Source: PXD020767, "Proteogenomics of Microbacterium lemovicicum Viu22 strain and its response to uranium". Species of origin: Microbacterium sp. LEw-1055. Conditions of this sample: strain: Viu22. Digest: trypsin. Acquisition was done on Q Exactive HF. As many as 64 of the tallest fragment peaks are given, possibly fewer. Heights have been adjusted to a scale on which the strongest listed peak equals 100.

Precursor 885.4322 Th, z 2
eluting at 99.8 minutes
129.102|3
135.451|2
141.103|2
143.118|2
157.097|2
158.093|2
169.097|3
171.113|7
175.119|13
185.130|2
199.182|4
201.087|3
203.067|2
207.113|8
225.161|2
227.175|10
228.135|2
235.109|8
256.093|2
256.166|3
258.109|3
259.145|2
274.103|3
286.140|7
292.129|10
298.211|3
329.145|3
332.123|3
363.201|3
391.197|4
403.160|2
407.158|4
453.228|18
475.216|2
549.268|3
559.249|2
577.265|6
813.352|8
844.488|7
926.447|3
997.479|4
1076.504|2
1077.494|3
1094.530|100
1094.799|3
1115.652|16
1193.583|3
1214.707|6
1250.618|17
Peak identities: 175.119 -> y1 | 453.228 -> y3 | 813.352 -> y7 | 926.447 -> y8 | 997.479 -> y9 | 1094.530 -> y10 | 1250.618 -> y12 | 171.113 -> b2 | 286.140 -> b3 | 577.265 -> b6 | 158.093 -> y1-17 | 1077.494 -> y10-17 | 559.249 -> b6-18 | 143.118 -> a2 | 549.268 -> a6 | 129.102 -> int. GV-28 | 141.103 -> int. PA-28 | 157.097 -> int. GV | 169.097 -> int. PA | 185.130 -> int. AI | 203.067 -> int. DS | 207.113 -> int. SF-28 | 235.109 -> int. SF | 256.093 -> int. ADS-18 | 274.103 -> int. ADS | 292.129 -> int. SFG | 391.197 -> int. SFGV | 407.158 -> int. DSFG
Proposed peptide: VADSFGVPAISTGDMFR [confident, 99%]
Mods: none | Formula: C78H120N20O25S | Calculated mass: 1768.8454 Da | Explained intensity: 74% | Backbone bonds with an ion: 10 of 16 | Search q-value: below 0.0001 | Observed mass: 1768.850 Da